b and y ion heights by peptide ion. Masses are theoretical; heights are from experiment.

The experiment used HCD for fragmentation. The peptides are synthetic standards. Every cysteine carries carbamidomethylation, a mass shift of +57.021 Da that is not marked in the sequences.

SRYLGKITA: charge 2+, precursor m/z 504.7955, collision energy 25
'191.103' '100.00' (y2);
'244.140' '4.95' (b2);
'304.187' '14.03' (y3);
'353.206' '15.28' (b6^2);
'407.204' '2.51' (b3);
'409.748' '82.28' (b7^2);
'432.282' '1.97' (y4);
'460.272' '95.70' (b8^2);
'489.303' '5.37' (y5);
'520.288' '15.91' (b4);
'577.309' '11.21' (b5);
'602.387' '0.83' (y6);
'705.404' '50.34' (b6);
'765.451' '2.57' (y7);
'818.488' '51.03' (b7)

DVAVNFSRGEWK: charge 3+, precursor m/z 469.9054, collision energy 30
'147.113' '14.83' (y1);
'215.103' '26.51' (b2);
'286.140' '9.68' (b3);
'333.192' '18.49' (y2);
'455.233' '1.61' (y7^2);
'512.254' '27.91' (y8^2);
'561.788' '24.38' (y9^2);
'597.307' '100.00' (y10^2);
'762.389' '12.84' (y6);
'909.458' '9.44' (y7);
'1023.501' '28.37' (y8)

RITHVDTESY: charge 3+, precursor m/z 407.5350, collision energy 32
'182.081' '65.67' (y1);
'186.124' '0.41' (b3^2);
'254.653' '28.32' (b4^2);
'269.113' '10.04' (y2);
'270.192' '3.02' (b2);
'304.187' '10.84' (b5^2);
'361.701' '100.00' (b6^2);
'371.240' '13.38' (b3);
'412.225' '20.51' (b7^2);
'476.746' '7.12' (b8^2);
'508.299' '76.22' (b4);
'520.262' '2.06' (b9^2);
'607.367' '15.10' (b5);
'722.394' '18.30' (b6);
'823.442' '2.08' (b7);
'952.485' '1.16' (b8)

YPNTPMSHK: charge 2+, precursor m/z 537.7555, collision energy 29
'147.113' '8.91' (y1);
'261.123' '14.92' (b2);
'284.172' '6.08' (y2);
'300.152' '1.02' (y5^2);
'371.204' '4.52' (y3);
'375.166' '3.45' (b3);
'407.697' '2.75' (y7^2);
'456.224' '100.00' (y8^2);
'476.214' '8.95' (b4);
'502.244' '1.51' (y4);
'599.297' '46.12' (y5);
'700.345' '17.74' (y6);
'791.339' '1.04' (b7);
'814.388' '36.62' (y7);
'911.440' '17.31' (y8);
'928.398' '3.61' (b8)

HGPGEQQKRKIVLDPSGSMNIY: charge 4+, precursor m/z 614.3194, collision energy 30
'182.081' '54.83' (y1);
'195.088' '15.01' (b2);
'295.165' '9.44' (y2);
'409.208' '0.32' (y3);
'453.593' '0.65' (b12^3);
'478.204' '1.81' (b5);
'491.288' '1.38' (b13^3);
'509.762' '0.69' (b9^2);
'529.630' '8.31' (b14^3);
'561.981' '2.08' (b15^3);
'573.810' '0.68' (b10^2);
'590.992' '5.46' (b16^3);
'606.263' '0.38' (b6);
'609.999' '13.48' (b17^3);
'617.005' '0.44' (y16^3);
'630.352' '2.40' (b11^2);
'639.010' '78.76' (b18^3);
'679.886' '3.44' (b12^2);
'682.690' '28.91' (b19^3);
'720.704' '100.00' (b20^3);
'721.712' '25.24' (y19^3);
'736.428' '5.55' (b13^2);
'758.399' '11.88' (b21^3);
'793.942' '31.98' (b14^2);
'842.468' '1.31' (b15^2);
'860.974' '1.79' (y15^2);
'885.984' '2.50' (b16^2);
'914.495' '3.51' (b17^2);
'958.011' '8.78' (b18^2);
'1023.531' '5.70' (b19^2);
'1080.553' '9.50' (b20^2);
'1082.065' '2.73' (y19^2);
'1586.876' '0.60' (b14)

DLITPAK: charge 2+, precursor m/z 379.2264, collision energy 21
'147.113' '5.87' (y1);
'218.150' '1.89' (y2);
'229.118' '42.65' (b2);
'265.171' '2.51' (y5^2);
'315.203' '27.39' (y3);
'321.713' '3.26' (y6^2);
'342.202' '5.27' (b3);
'416.250' '49.05' (y4);
'443.250' '1.69' (b4);
'529.334' '100.00' (y5);
'642.419' '1.15' (y6)